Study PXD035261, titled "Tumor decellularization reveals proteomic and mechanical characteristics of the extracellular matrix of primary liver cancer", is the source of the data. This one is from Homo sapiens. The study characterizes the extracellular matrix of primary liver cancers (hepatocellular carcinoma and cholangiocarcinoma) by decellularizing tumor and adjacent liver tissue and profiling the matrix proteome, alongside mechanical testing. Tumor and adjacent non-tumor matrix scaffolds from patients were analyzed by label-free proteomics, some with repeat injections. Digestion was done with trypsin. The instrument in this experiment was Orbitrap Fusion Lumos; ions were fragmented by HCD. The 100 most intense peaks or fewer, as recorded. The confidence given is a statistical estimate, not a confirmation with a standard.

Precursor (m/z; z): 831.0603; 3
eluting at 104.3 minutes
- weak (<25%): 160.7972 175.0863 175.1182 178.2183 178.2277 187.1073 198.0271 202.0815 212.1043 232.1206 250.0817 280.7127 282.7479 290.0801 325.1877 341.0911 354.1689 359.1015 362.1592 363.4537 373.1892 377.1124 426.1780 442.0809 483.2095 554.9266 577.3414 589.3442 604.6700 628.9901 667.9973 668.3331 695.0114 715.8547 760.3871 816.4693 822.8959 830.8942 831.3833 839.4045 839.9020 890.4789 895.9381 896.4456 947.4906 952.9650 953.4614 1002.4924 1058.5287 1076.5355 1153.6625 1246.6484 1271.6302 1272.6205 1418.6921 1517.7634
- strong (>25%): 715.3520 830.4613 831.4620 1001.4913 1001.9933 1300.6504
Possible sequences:
- EC(+57.02)SLPNIC(+57.02)VFGTC(+57.02)HNLPGLFR, almost certain, 99%
Mods: carbamidomethylation on C2, carbamidomethylation on C8 and carbamidomethylation on C13; Formula: C108H167N31O31S3; Calculated mass: 2490.1606 Da; Mass error: -0.6 ppm; Matched intensity: 35%; Bond coverage: 12 of 20; Protein match: Fibrillin-1 (FBN1, P35555); Position in protein: 1449-1469; Precursor neutral mass: 2490.159 Da; Termini: one end was not made by the enzyme; Residues whose order the peaks leave open: E1-C2, G11-H14, N15-L16, P17-F20
Marked peaks:
y1: 175.1182
b2: 290.0801
int LPN: 325.1877
b3-18: 359.1015
int IC(+57.02)V: 373.1892
b3: 377.1124
y5: 589.3442
y7: 816.4693
y14^2: 839.4045
y14^2 iso1: 839.9020
y15^2: 895.9381
y15^2 iso1: 896.4456
y16^2: 952.9650
y16^2 iso1: 953.4614
y17^2: 1001.4913
y17^2 iso1: 1001.9933
y17^2 iso2: 1002.4924
y11: 1271.6302
y12: 1418.6921
y13: 1517.7634